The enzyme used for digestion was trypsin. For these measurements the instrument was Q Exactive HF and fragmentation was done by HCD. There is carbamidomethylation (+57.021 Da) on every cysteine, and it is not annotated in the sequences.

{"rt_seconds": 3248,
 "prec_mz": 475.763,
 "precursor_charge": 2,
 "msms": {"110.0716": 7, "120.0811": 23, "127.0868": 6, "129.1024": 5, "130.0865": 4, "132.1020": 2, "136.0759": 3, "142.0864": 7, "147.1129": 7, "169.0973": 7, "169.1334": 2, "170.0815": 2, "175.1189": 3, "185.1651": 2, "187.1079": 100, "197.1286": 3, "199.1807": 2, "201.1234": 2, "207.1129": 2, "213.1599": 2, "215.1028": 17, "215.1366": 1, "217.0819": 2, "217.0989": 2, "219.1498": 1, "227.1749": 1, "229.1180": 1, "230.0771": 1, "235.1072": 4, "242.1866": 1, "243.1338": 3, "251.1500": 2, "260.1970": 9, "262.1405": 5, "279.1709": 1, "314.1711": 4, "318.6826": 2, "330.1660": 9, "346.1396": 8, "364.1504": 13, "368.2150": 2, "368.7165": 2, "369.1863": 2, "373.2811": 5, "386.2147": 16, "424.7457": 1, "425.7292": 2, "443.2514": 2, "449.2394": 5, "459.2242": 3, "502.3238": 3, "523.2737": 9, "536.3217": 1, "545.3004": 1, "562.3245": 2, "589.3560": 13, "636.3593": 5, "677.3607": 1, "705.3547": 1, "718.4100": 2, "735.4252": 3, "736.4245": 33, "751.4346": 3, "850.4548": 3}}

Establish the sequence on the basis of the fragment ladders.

From precursor m/z 475.763 and charge 2+, the neutral mass comes to 949.511 Da.

y series, C-terminal residue first, counted from water plus a proton (19.018):
y1 147.1129: +128.0951 = K
y2 260.1970: +113.0841 = L/I
y3 373.2811: +113.0841 = L/I
y4 502.3238: +129.0427 = E
y5 589.3560: +87.0322 = S
y6 736.4245: +147.0685 = F
The last y ion falls 214.09 short of MH+, which corresponds to perhaps D + V (order unknown)

What the steps support is [214.09]FSELLK; they leave the rest open. Leu and Ile weigh the same, so both are written L.

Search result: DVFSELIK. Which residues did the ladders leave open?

214.09 Da is DV, whose residues add up to 214.095.
Calculated mass 949.512 Da; observed 949.511 Da.

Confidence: very high
Marked peaks: 120.0811: immonium F, 129.1024: y1-H2O, 130.0865: y1-NH3, 147.1129: y1, 187.1079: a2, 199.1807: LI-CO internal, 207.1129: FS-CO internal, 215.1028: b2, 217.0819: SE internal, 217.0989: FS-H2O internal, 227.1749: LI internal, 235.1072: FS internal, 242.1866: y2-H2O, 243.1338: EL internal, 260.1970: y2, 330.1660: SEL internal, 346.1396: FSE-H2O internal, 364.1504: FSE internal, 368.7165: y6++, 373.2811: y3, 443.2514: SELI internal, 502.3238: y4, 589.3560: y5, 718.4100: y6-H2O, 736.4245: y6